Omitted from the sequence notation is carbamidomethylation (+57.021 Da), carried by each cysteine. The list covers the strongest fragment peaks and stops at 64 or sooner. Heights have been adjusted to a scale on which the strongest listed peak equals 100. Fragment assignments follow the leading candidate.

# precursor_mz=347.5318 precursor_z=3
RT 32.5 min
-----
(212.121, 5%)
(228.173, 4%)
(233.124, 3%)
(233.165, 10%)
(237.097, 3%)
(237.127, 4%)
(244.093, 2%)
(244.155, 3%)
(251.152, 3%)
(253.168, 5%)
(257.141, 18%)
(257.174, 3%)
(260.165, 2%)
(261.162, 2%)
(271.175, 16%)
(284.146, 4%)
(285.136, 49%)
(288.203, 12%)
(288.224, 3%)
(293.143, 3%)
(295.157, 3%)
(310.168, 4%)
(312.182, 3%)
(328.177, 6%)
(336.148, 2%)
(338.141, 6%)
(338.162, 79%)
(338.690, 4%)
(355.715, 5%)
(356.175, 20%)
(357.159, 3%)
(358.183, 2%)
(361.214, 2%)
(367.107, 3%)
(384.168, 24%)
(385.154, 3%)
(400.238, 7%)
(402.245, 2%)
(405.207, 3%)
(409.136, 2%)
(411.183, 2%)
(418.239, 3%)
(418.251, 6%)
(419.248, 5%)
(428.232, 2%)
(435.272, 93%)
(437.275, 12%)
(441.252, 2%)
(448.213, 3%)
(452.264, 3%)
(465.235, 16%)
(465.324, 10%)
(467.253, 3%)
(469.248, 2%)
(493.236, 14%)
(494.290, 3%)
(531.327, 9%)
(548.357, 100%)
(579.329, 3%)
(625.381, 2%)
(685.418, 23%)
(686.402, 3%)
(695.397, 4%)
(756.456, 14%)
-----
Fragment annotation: internal LF-CO at 233.165, internal HL at 251.152, a2 at 257.141, internal LF at 261.162, y2-NH3 at 271.175, b2 at 285.136, y2 at 288.203, a3 at 328.177, b3-H2O at 338.162, b3 at 356.175, y3-NH3 at 418.239, y3 at 435.272, y7 2+ at 452.264, a4 at 465.235, b4 at 493.236, y4-NH3 at 531.327, y4 at 548.357, y5 at 685.418, y6 at 756.456
Best match: HFAHLFIR - 0.50; HFAHLFLR - 0.50
I/L variants: identical fragment masses.

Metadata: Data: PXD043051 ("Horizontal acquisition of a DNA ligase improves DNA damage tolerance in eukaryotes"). The biological source of the sample is Adineta vaga. The sample: material: whole animal soluble protein extract. Digestion of the proteins employed trypsin. Mass spectrometer used: timsTOF Pro.